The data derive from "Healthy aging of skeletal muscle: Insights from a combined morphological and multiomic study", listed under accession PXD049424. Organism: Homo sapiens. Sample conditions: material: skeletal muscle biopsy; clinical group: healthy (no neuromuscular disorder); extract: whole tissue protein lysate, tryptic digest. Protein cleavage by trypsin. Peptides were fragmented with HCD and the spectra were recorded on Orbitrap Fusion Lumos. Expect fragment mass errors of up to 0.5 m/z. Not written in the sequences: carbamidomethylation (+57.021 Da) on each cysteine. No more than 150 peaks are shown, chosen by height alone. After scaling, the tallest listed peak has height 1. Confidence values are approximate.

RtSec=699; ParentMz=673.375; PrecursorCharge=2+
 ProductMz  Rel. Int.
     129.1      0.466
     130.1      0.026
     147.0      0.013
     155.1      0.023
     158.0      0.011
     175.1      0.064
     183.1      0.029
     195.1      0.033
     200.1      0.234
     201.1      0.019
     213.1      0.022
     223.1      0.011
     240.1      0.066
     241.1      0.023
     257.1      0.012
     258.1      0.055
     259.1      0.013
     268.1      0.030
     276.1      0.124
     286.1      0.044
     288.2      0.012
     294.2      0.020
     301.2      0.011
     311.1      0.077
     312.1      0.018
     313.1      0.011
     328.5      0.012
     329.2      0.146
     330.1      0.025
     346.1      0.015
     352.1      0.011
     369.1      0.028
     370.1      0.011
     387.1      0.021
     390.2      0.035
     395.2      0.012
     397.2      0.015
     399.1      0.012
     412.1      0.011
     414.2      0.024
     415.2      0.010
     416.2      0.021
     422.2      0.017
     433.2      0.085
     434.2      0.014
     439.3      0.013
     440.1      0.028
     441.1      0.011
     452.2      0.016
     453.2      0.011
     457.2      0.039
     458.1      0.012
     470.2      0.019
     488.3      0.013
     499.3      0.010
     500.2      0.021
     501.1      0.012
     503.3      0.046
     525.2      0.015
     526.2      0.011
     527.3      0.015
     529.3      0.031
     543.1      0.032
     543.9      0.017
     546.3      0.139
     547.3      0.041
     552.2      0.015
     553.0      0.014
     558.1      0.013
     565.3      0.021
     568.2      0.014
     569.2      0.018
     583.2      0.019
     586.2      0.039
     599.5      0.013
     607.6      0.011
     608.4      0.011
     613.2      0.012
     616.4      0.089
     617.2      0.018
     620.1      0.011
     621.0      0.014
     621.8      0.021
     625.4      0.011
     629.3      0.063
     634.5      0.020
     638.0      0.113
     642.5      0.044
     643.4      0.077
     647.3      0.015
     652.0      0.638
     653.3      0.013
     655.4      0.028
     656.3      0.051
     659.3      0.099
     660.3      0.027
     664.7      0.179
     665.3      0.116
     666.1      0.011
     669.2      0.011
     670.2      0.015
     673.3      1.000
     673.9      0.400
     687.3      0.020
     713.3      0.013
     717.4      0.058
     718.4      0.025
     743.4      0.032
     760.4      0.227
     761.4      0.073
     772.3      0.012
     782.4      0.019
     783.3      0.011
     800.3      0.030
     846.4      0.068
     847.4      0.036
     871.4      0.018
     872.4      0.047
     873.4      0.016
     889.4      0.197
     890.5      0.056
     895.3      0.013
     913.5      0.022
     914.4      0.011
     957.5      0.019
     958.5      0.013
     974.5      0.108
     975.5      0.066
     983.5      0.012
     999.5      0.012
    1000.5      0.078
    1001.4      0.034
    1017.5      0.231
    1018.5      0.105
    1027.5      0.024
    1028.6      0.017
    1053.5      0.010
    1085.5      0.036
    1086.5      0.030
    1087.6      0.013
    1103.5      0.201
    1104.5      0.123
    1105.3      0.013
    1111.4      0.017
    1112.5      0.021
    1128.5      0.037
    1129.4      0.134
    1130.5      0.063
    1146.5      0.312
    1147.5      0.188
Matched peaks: 175.1 y1 +R | 276.1 y2 +T | 433.2 y3 +R[Deamidated] | 546.3 y4 +L | 659.3 y5 +I | 760.4 y6 +T | 889.4 y7 +E | 1017.5 y8 +Q | 1146.5 y9 +E | 638.0 y10^2 +K | 200.1 b2 +AK | 329.2 b3 +E | 457.2 b4 +Q | 586.2 b5 +E | 687.3 b6 +T | 800.3 b7 +I | 913.5 b8 +L | 258.1 y2-H2O | 743.4 y6-NH3 | 872.4 y7-NH3 | 1000.5 y8-NH3 | 1128.5 y9-H2O | 1129.4 y9-NH3 | 183.1 b2-NH3 | 311.1 b3-H2O | 439.3 b4-H2O | 440.1 b4-NH3 | 568.2 b5-H2O | 569.2 b5-NH3 | 782.4 b7-H2O | 665.3 prec-NH3^2 | 434.2 y3 13C | 441.1 b4-NH3 13C | 458.1 b4 13C | 547.3 y4 13C | 660.3 y5 13C | 761.4 y6 13C | 873.4 y7-NH3 13C | 890.5 y7 13C | 914.4 b8 13C | 1001.4 y8-NH3 13C | 1018.5 y8 13C | 1130.5 y9-NH3 13C | 1147.5 y9 13C
Leading candidate: AKEQETILR[Deamidated]TR (highly likely)
Mods: citrullination on R9 | Formula: C56H100N18O20 | Calculated monoisotopic mass: 1344.7361 Da | Bonds covered: 10 of 10 | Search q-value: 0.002 | Protein: Titin (TTN, Q8WZ42) | Location: 666-676 | Taxon: Homo sapiens